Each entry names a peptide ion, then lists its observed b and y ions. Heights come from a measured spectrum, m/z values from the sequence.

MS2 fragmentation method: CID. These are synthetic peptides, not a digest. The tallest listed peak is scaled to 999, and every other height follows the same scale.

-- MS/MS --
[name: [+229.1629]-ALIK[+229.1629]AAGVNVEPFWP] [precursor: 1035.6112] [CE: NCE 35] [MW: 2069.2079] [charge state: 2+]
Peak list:
542.37   10 [b7++]
546.27   60 [y4]
591.90   20 [b8++]
648.92   60 [b9++]
698.46   120 [b10++]
762.98   529 [b11++]
811.51   100 [b12++]
885.51   809 [y14++]
955.67   240 [b5]
978.08   999 [b14++]
987.49   10 [y8]
1083.73   10 [b7]
1182.80   70 [b8]
1296.84   10 [b9]
1395.91   60 [b10]
1524.95   270 [b11]
1769.07   10 [b13]
1770.02   10 [y14]

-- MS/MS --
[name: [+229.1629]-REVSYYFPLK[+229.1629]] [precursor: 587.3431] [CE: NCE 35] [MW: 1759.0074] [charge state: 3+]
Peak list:
245.18   20 [y2++]
258.16   20 [b2++]
293.71   360 [y3++]
351.21   40 [b4++]
367.24   90 [y4++]
376.28   999 [y1]
386.27   20 [b1]
432.74   230 [b5++]
448.78   10 [y5++]
489.36   420 [y2]
514.27   929 [b6++]
515.31   619 [b2]
530.31   20 [y6++]
573.82   529 [y7++]
614.38   30 [b3]
623.36   10 [y8++]
636.33   170 [b8++]
692.88   110 [b9++]
701.41   50 [b4]
733.48   210 [y4]
864.48   150 [b5]
896.54   30 [y5]
1027.54   330 [b6]
1146.64   30 [y7]
1174.61   180 [b7]

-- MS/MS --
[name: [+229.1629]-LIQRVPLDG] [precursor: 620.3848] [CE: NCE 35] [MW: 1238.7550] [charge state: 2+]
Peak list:
343.25   50 [b1]
370.75   70 [b4++]
401.20   30 [y4]
420.29   30 [b5++]
449.26   30 [y8++]
456.34   30 [b2]
468.81   20 [b6++]
500.27   10 [y5]
525.36   60 [b7++]
582.87   999 [b8++]
584.40   40 [b3]
740.50   20 [b4]
784.43   20 [y7]
839.57   20 [b5]
897.52   60 [y8]

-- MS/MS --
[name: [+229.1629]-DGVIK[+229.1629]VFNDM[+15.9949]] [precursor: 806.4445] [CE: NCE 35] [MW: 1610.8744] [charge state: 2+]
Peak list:
345.20   90 [b1]
402.22   20 [b2]
486.32   90 [b5++]
501.29   60 [b3]
535.85   60 [b6++]
542.19   10 [y4]
609.39   70 [b7++]
614.37   40 [b4]
666.41   60 [b8++]
723.92   999 [b9++]
971.63   30 [b5]
998.52   30 [y6]
1070.70   30 [b6]
1111.60   20 [y7]
1217.77   10 [b7]
1267.69   40 [y9]

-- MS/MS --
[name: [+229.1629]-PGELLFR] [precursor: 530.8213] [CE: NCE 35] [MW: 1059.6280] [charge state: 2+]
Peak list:
175.12   280 [y1]
322.19   80 [y2]
367.71   60 [y6++]
384.24   50 [b2]
435.27   60 [y3]
513.29   749 [b3]
548.36   559 [y4]
626.37   440 [b4]
677.40   40 [y5]
734.42   70 [y6]
739.46   999 [b5]
886.52   679 [b6]

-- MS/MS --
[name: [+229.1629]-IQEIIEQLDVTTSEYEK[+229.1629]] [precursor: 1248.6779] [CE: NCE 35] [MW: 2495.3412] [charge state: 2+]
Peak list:
376.28   207 [y1]
471.31   126 [b2]
505.32   69 [y2]
600.36   321 [b3]
668.38   402 [y3]
707.37   23 [y10++]
713.44   712 [b4]
771.40   46 [y11++]
797.42   138 [y4]
826.52   678 [b5]
835.92   34 [y12++]
884.46   92 [y5]
955.57   735 [b6]
985.50   471 [y6]
1083.62   632 [b7]
1086.55   873 [y7]
1185.62   838 [y8]
1196.71   678 [b8]
1300.65   907 [y9]
1311.74   999 [b9]
1410.80   643 [b10]
1413.73   425 [y10]
1511.85   126 [b11]
1541.79   539 [y11]
1612.90   103 [b12]
1670.83   379 [y12]
1783.92   253 [y13]
1897.00   126 [y14]

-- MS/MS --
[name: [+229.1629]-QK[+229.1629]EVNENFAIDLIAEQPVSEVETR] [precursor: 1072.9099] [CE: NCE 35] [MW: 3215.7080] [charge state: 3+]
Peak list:
405.21   10 [y3]
422.77   10 [b3++]
472.30   10 [b4++]
504.28   40 [y4]
529.32   20 [b5++]
593.85   50 [b6++]
633.32   30 [y5]
650.87   80 [b7++]
715.49   20 [b2]
720.35   120 [y6]
724.40   140 [b8++]
759.92   340 [b9++]
816.46   360 [b10++]
819.42   20 [y7]
844.53   10 [b3]
873.97   999 [b11++]
916.47   819 [y8]
930.52   949 [b12++]
943.60   20 [b4]
987.06   689 [b13++]
1022.58   629 [b14++]
1044.53   250 [y9]
1087.10   250 [b15++]
1137.57   50 [y20++]
1151.13   939 [b16++]
1173.57   300 [y10]
1186.68   10 [b6]
1187.10   20 [y21++]
1199.65   20 [b17++]
1244.61   519 [y11]
1249.19   120 [b18++]
1292.70   10 [b19++]
1300.73   20 [b7]
1357.70   220 [y12]
1406.76   90 [b21++]
1430.25   10 [y23++]
1447.79   10 [b8]
1470.78   110 [y13]
1471.28   140 [b22++]
1518.83   20 [b9]
1521.81   40 [b23++]
1585.81   100 [y14]
1631.92   20 [b10]
1698.89   20 [y15]
1746.94   10 [b11]
1769.93   20 [y16]
1973.11   10 [b13]

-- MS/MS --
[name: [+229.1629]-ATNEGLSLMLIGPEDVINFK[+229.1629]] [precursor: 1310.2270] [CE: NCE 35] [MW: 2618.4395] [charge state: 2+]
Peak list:
376.28   20 [y1]
516.30   30 [b3]
523.34   120 [y2]
637.39   160 [y3]
645.34   110 [b4]
702.36   110 [b5]
750.47   80 [y4]
815.45   130 [b6]
849.54   190 [y5]
902.48   160 [b7]
903.01   60 [y14++]
964.57   100 [y6]
988.06   40 [y16++]
1015.56   210 [b8]
1093.61   30 [y7]
1146.60   380 [b9]
1190.66   250 [y8]
1247.68   999 [y9]
1259.69   450 [b10]
1360.77   260 [y10]
1372.77   509 [b11]
1429.79   160 [b12]
1473.85   200 [y11]
1604.89   150 [y12]
1655.89   10 [b14]
1717.98   50 [y13]
1770.91   70 [b15]
1805.01   80 [y14]
1869.98   20 [b16]
1918.09   20 [y15]
1975.11   60 [y16]
1983.07   50 [b17]

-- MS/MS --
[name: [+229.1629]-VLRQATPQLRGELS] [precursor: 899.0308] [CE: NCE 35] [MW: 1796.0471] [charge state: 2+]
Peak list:
329.24   100 [b1]
442.32   100 [b2]
498.31   10 [b7++]
561.30   50 [y5]
562.34   160 [b8++]
598.42   140 [b3]
600.32   10 [y11++]
618.88   120 [b9++]
674.38   100 [y6]
678.37   30 [y12++]
696.94   460 [b10++]
725.45   160 [b11++]
726.48   70 [b4]
734.92   80 [y13++]
789.97   999 [b12++]
797.52   100 [b5]
802.44   90 [y7]
846.51   869 [b13++]
899.49   20 [y8]
1000.54   90 [y9]
1071.58   110 [y10]
1123.68   90 [b8]
1199.64   150 [y11]
1236.76   90 [b9]
1468.82   10 [y13]
1578.93   10 [b12]

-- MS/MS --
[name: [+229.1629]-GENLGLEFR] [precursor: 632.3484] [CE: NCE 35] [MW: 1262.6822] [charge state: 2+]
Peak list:
287.19   40 [b1]
322.19   619 [y2]
416.23   120 [b2]
451.23   10 [y3]
530.28   140 [b3]
564.31   10 [y4]
621.34   60 [y5]
643.36   80 [b4]
700.38   260 [b5]
734.42   60 [y6]
813.47   320 [b6]
848.46   160 [y7]
942.51   999 [b7]
977.51   30 [y8]
1089.58   130 [b8]

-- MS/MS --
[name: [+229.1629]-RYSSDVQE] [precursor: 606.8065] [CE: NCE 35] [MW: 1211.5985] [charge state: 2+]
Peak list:
276.12   28 [y2]
375.19   28 [y3]
386.27   28 [b1]
419.72   999 [b5++]
469.25   111 [b6++]
490.21   28 [y4]
533.28   666 [b7++]
549.33   278 [b2]
577.25   278 [y5]
636.37   28 [b3]
664.28   42 [y6]
723.40   28 [b4]
838.43   97 [b5]
937.49   97 [b6]

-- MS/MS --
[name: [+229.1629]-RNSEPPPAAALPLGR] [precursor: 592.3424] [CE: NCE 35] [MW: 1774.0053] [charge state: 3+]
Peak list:
175.12   20 [y1]
193.64   10 [b1++]
221.64   30 [y4++]
232.14   50 [y2]
250.66   30 [b2++]
278.18   20 [y5++]
294.18   90 [b3++]
313.70   10 [y6++]
345.22   230 [y3]
358.70   999 [b4++]
384.74   10 [y8++]
386.27   50 [b1]
407.22   549 [b5++]
433.27   150 [y9++]
442.28   360 [y4]
455.75   719 [b6++]
481.79   539 [y10++]
500.31   20 [b2]
504.28   210 [b7++]
530.32   729 [y11++]
539.80   130 [b8++]
555.36   140 [y5]
575.31   380 [b9++]
587.35   240 [b3]
610.83   519 [b10++]
626.40   150 [y6]
638.36   40 [y13++]
667.37   500 [b11++]
697.44   160 [y7]
715.90   20 [b12++]
716.39   410 [b4]
768.47   100 [y8]
772.44   90 [b13++]
800.95   120 [b14++]
813.44   80 [b5]
865.53   280 [y9]
962.58   60 [y10]
1059.63   180 [y11]

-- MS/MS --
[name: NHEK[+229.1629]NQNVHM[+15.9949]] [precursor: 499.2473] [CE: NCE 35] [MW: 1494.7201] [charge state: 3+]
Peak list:
166.05   511 [y1]
252.11   71 [b2]
303.11   48 [y2]
322.64   12 [y5++]
369.71   59 [b4++]
379.67   24 [y6++]
381.15   48 [b3]
402.18   71 [y3]
426.73   107 [b5++]
490.76   999 [b6++]
516.22   36 [y4]
547.78   24 [b7++]
558.30   119 [y7++]
597.31   155 [b8++]
622.82   155 [y8++]
644.28   24 [y5]
665.84   250 [b9++]
758.33   71 [y6]